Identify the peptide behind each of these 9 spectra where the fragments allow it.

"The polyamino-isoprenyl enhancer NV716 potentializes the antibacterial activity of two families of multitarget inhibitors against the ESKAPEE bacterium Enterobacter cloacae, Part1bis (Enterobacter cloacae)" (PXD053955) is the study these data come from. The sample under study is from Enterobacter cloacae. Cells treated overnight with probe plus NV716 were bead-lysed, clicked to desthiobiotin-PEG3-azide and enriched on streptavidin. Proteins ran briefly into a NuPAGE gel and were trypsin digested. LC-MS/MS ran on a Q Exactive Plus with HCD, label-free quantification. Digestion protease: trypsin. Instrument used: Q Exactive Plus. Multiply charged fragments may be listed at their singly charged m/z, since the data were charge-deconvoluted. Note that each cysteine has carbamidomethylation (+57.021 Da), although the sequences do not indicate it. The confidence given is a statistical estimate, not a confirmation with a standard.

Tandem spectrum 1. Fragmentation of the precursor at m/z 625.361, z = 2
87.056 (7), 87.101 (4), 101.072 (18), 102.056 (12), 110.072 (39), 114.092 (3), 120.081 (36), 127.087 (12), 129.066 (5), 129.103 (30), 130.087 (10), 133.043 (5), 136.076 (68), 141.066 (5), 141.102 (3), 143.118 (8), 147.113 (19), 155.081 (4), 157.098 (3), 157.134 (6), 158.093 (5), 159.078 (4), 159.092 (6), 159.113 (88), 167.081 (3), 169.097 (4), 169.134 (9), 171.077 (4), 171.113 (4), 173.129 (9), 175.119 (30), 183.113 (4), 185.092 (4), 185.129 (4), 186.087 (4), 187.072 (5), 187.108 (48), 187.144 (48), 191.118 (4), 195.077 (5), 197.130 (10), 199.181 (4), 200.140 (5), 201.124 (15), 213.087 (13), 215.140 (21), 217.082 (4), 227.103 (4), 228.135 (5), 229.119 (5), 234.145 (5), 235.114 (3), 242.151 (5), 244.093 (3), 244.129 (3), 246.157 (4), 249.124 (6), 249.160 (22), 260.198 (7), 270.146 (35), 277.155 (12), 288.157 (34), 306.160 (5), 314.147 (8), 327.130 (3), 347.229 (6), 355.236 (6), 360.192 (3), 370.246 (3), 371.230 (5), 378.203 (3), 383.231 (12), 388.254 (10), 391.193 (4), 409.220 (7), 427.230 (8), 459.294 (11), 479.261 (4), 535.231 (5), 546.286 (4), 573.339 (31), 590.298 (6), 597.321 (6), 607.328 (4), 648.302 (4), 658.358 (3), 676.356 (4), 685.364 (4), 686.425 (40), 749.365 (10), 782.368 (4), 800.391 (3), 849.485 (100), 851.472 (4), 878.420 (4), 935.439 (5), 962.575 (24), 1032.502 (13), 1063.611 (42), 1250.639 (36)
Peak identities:
imm N	87.056
imm Q	101.072
y1-H2O	129.103
y1-NH3	130.087
imm Y	136.076
y1	147.113
int NA-CO	158.093
a2	159.113
b2-H2O	169.097
int VT-CO	173.129
int VT-H2O	183.113
int NA	186.087
b2	187.108
int TL-CO	187.144
int TL-H2O	197.130
int LN-CO	200.140
int VT	201.124
int TL	215.140
int LN	228.135
int QI	242.151
int LY-CO	249.160
y2	260.198
b3-H2O	270.146
int LY	277.155
b3	288.157
int NAQ	314.147
int TLY-H2O	360.192
y3-H2O	370.246
y3-NH3	371.230
int TLY	378.203
b4-H2O	383.231
y3	388.254
int LNAQ	427.230
y4	459.294
y5	573.339
y6	686.425
y7	849.485
y8	962.575
y9	1063.611
Proposed peptides:
- SVTLYLNAQIK | very strong
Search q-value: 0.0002
Precursor neutral mass: 1248.707 Da
Residues whose order the peaks leave open: S1-V2

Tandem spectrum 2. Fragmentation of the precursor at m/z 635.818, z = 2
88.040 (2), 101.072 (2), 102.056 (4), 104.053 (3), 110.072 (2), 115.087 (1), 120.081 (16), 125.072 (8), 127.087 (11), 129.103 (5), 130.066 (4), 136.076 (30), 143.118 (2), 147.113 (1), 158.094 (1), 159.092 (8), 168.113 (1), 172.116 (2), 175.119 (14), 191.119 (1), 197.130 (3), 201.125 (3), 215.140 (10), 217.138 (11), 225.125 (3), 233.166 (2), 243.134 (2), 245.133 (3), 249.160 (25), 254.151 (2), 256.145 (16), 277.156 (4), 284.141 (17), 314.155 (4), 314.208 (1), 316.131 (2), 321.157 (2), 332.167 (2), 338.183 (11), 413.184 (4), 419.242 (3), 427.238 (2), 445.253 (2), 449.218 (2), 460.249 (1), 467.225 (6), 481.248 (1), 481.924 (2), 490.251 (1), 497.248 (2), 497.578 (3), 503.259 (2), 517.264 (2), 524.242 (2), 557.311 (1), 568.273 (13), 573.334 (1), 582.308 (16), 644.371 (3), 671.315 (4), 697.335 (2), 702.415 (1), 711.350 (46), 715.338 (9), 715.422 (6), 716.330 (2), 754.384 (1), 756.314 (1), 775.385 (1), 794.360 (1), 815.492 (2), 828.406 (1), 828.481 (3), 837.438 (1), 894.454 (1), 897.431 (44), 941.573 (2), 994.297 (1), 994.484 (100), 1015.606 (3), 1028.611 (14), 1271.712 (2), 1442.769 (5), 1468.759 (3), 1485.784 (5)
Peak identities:
imm E	102.056
imm M	104.053
imm Y	136.076
y1-NH3	158.094
imm W	159.092
y1	175.119
int ML-CO	217.138
int ML	245.133
a2	249.160
int PW-CO	256.145
b2	277.156
int PW	284.141
int WE	316.131
int PWE	413.184
y3	419.242
y6(2+)	449.218
y4	582.308
b5-H2O	671.315
y5	711.350
y6	897.431
y7	994.484
Proposed peptides:
- LYPWEYMLR | very strong
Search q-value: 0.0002
Precursor neutral mass: 1269.621 Da
Residues whose order the peaks leave open: L1-Y2, M7-L8

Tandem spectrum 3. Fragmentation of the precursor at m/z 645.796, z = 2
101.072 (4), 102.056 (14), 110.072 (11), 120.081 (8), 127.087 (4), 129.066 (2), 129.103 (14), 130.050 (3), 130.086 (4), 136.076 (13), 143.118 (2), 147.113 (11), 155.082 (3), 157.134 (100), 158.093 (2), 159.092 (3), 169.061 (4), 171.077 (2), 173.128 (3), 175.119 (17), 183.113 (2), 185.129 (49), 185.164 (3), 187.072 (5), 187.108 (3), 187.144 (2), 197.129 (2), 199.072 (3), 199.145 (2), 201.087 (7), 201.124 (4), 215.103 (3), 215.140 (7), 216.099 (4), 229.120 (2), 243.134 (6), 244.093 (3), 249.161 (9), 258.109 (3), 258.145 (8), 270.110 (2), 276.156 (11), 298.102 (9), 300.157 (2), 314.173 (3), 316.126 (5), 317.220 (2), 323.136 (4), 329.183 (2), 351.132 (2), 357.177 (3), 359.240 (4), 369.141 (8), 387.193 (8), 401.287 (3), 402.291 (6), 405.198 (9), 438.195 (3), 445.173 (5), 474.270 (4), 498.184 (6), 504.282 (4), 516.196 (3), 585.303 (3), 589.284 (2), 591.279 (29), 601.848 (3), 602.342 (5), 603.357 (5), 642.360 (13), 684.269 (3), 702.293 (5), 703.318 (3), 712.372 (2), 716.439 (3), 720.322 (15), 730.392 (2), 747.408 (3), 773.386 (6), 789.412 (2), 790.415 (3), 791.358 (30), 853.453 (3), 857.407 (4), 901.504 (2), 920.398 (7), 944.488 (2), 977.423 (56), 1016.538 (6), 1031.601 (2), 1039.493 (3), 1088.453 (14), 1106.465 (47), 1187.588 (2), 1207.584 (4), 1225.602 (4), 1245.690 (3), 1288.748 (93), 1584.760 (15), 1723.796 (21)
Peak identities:
imm E	102.056
y1-H2O	129.103
y1-NH3	130.086
y1	147.113
a2	157.134
imm W	159.092
int EG-H2O	169.061
b2	185.129
int EG	187.072
int EA	201.087
int LE-CO	215.140
int LE	243.134
int GEA	258.109
y2-H2O	258.145
y2	276.156
int LEG	300.157
b3	314.173
y3	405.198
int EWE	445.173
y4	591.279
y5	720.322
y6	791.358
y7	920.398
y8	977.423
y9-H2O	1088.453
y9	1106.465
Proposed peptides:
- ALEGEAEWEEK | very strong
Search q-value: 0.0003
Precursor neutral mass: 1289.577 Da
Residues whose order the peaks leave open: A1-L2

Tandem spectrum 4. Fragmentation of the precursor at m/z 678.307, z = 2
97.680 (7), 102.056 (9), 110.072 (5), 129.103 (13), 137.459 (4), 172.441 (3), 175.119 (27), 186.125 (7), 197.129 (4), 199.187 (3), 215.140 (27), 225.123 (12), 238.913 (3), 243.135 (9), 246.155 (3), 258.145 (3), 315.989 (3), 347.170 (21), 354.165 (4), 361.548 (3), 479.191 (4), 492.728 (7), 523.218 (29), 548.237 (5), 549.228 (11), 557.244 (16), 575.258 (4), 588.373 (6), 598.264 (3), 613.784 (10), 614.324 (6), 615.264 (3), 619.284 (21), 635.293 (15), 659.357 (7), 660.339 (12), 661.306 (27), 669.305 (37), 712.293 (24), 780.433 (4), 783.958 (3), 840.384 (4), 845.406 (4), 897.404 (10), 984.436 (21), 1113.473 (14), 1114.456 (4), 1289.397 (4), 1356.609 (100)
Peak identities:
a1	102.056
y1	175.119
int GK	186.125
a2	215.140
b2-H2O	225.123
b2	243.135
y3	347.170
b3-H2O	354.165
y9(2+)	492.728
y10-H2O(2+)	548.237
y5	549.228
y10(2+)	557.244
y11(2+)	613.784
p-H2O(2+)	669.305
y6	712.293
y7	840.384
y8	897.404
y9	984.436
y10	1113.473
Proposed peptides:
- ELESGKYSDGDR | very strong
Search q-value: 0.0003
Protein's organism: Enterobacter cloacae
Precursor neutral mass: 1354.599 Da
Residues whose order the peaks leave open: S8-D9, G10-D11

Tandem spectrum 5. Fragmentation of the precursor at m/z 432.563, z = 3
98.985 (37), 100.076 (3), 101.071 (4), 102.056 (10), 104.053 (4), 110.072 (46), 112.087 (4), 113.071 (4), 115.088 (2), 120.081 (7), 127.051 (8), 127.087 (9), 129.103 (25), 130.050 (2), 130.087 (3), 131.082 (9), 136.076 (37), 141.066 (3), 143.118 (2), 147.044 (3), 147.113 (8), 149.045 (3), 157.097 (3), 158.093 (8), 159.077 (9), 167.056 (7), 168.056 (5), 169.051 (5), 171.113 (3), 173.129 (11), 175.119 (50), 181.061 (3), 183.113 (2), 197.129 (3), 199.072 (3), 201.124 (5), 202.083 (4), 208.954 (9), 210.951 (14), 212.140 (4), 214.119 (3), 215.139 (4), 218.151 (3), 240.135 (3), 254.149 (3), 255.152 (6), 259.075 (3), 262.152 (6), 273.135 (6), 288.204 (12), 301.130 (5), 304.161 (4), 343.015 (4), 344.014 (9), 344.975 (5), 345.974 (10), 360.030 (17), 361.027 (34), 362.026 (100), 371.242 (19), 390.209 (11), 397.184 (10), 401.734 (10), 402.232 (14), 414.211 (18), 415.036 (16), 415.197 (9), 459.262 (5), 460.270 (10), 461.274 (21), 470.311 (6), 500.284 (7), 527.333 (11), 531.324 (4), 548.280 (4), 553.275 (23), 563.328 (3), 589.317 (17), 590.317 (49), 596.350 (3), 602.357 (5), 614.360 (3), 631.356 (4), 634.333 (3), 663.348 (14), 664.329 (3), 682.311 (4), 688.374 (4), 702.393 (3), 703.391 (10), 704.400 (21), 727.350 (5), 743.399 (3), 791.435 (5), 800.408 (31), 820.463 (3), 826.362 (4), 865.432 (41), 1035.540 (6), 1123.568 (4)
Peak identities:
imm E	102.056
imm R-NH3	112.087
imm Y	136.076
y1-NH3	158.093
y1	175.119
b3	371.242
y3	390.209
b4	470.311
b5	527.333
y4	553.275
b6-H2O	596.350
b6	614.360
y5	682.311
b7	743.399
y7	826.362
Proposed peptides:
- RTLVGSEYNTR | very strong
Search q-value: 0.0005
Protein's organism: Enterobacter cloacae
Precursor neutral mass: 1294.667 Da
Residues whose order the peaks leave open: R1-L3, N9-T10

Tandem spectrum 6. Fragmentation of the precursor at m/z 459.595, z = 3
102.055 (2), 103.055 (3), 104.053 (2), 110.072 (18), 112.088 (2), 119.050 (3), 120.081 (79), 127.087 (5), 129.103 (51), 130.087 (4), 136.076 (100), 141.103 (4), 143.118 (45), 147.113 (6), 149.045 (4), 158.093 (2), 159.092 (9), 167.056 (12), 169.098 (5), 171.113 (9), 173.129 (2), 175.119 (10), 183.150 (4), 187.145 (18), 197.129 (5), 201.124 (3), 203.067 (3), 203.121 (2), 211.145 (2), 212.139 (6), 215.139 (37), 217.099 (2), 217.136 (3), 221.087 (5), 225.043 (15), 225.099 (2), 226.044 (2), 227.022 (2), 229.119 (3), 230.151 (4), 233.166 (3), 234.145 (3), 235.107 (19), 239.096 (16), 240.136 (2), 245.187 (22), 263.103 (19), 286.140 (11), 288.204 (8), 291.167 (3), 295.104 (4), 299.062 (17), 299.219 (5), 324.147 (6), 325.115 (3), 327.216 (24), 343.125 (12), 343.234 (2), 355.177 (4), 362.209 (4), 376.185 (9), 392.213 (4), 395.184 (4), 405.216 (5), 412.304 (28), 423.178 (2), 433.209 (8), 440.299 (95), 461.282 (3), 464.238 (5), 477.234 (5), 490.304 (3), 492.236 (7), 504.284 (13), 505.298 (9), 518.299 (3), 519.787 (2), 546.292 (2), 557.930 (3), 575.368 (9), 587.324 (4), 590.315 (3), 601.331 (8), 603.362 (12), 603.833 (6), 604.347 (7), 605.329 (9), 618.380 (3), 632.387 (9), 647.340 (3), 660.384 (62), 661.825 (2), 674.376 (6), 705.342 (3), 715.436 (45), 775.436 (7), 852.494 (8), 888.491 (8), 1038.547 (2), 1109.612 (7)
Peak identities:
imm H	110.072
y1-H2O	129.103
y1-NH3	130.087
a2	143.118
y1	147.113
imm W	159.092
b2	171.113
y2	234.145
y3	291.167
int PAW	355.177
y4	392.213
int AWH	395.184
int PAWH	492.236
y5	505.298
y9(2+)	519.787
y11(2+)	603.833
y6	618.380
y12(2+)	660.384
y7	715.436
y8	852.494
y10	1109.612
Proposed peptides:
- GLPAWHPLLTGSK | very strong
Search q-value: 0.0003
Protein's organism: Enterobacter cloacae
Precursor neutral mass: 1375.763 Da
Residues whose order the peaks leave open: none

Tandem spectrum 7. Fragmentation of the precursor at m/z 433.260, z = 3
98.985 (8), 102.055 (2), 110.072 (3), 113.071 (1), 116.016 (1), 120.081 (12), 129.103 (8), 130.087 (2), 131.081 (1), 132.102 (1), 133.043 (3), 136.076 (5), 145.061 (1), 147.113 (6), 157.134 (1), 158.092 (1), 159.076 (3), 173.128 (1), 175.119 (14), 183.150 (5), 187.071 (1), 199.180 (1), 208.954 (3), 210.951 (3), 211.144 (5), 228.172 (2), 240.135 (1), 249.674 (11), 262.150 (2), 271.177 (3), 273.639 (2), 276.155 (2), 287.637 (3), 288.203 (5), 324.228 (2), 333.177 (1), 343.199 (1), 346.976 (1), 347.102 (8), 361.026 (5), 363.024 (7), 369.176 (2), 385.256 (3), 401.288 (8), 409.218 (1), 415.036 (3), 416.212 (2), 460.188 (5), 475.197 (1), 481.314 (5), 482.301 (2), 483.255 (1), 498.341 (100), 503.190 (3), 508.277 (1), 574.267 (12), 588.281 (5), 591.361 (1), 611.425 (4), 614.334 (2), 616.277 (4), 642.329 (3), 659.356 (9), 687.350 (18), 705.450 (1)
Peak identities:
imm C(cam)	133.043
y1-NH3	158.092
int DA-CO	159.076
y1	175.119
int DA	187.071
b2-NH3	211.144
b2	228.172
y4(2+)	249.674
y2-NH3	271.177
b5(2+)	287.637
y2	288.203
int LLP	324.228
b3	343.199
int DAC	347.102
y3	401.288
int DACL	460.188
int KDAC	475.197
y4-NH3	481.314
y4	498.341
b5	574.267
y5	611.425
a6	659.356
b6	687.350
Proposed peptides:
- VKDACLLPLLR | very strong
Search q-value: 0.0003
Precursor neutral mass: 1296.758 Da
Residues whose order the peaks leave open: V1-K2, A4-C5

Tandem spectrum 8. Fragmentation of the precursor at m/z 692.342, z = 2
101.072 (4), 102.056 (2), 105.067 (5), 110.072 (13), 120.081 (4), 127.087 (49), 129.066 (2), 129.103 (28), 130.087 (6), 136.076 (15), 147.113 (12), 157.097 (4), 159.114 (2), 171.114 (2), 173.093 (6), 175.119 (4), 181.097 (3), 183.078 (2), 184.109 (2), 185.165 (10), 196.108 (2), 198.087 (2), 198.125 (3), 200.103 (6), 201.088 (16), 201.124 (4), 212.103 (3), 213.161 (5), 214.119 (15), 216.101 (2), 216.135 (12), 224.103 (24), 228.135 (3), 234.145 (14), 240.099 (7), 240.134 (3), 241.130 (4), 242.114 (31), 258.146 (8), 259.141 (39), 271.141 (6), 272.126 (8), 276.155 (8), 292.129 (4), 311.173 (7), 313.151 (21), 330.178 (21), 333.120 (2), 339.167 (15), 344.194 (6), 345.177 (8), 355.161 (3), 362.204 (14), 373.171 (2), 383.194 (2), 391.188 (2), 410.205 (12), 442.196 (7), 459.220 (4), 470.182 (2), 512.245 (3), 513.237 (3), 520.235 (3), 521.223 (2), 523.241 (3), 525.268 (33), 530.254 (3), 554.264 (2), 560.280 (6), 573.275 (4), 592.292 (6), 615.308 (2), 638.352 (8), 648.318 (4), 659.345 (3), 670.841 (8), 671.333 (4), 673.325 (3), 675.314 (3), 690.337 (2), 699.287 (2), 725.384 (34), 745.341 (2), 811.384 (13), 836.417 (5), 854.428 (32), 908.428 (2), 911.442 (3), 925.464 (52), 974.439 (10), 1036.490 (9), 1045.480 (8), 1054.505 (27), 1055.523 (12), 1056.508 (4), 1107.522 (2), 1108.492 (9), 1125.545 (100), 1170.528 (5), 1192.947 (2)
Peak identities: -
Proposed peptides: no peptide assigned
Precursor neutral mass: 1382.669 Da

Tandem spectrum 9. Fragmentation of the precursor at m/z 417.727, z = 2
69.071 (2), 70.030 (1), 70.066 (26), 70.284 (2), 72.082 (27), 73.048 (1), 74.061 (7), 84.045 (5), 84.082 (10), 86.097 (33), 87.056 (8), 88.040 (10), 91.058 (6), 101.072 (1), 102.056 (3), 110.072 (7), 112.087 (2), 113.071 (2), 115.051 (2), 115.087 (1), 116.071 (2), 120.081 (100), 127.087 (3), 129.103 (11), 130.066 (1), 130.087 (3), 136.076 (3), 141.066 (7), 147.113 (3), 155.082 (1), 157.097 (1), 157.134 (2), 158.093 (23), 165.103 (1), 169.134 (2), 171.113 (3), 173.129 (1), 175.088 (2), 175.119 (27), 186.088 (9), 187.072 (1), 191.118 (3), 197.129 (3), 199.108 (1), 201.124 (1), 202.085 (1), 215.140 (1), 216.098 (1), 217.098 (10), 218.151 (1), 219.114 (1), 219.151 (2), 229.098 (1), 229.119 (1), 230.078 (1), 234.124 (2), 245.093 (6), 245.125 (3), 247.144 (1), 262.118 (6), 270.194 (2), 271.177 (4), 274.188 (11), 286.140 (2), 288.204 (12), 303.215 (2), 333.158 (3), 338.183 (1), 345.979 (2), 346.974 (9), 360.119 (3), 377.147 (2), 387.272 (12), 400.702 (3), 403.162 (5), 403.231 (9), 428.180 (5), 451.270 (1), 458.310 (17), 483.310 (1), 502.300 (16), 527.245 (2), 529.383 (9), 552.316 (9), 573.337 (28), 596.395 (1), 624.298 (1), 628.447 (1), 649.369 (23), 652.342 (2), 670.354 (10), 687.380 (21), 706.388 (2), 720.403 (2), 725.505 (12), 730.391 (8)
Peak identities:
imm V	72.082
imm L/I	86.097
imm N	87.056
imm D	88.040
imm R-NH3	112.087
imm F	120.081
y1-NH3	158.093
int AV	171.113
y1	175.119
int DA	187.072
int ND	230.078
a2	234.124
b2-NH3	245.093
b2	262.118
y2-H2O	270.194
y2-NH3	271.177
int DAV	286.140
y2	288.204
b3-NH3	360.119
b3	377.147
y3	387.272
y4	458.310
y5	573.337
y6-NH3	670.354
y6	687.380
Proposed peptides:
- FNDAVIR | strong
Precursor neutral mass: 833.439 Da
Residues whose order the peaks leave open: none